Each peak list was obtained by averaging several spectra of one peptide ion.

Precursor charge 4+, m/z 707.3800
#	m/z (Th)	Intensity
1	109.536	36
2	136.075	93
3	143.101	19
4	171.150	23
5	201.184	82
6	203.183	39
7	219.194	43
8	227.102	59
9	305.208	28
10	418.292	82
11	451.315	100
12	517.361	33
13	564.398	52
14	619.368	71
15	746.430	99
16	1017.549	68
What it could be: {"[iTRAQ8plex]-LVNDVGDVVNSDPEVNEYLK[iTRAQ8plex]": "probable, 90%"}
Chemical formula: C110[13C]14H200N30[15N]2O42 | Calculated mass: 2825.4908 Da | Matched intensity: 66% | Protein match: Alpha-glucan phosphorylase 2, cytosolic (PHS2, Q9SD76) | Residues: 629-648 | Organism: Arabidopsis thaliana
Peak annotations:
  451.315 y1
  564.398 y2
  418.292 b1
  517.361 b2
  746.430 b4
  1017.549 b7
  227.102 internal PE
  136.075 imm Y
  305.208 cleaved tag

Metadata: The material is from Arabidopsis thaliana. Fragment ions were generated by HCD.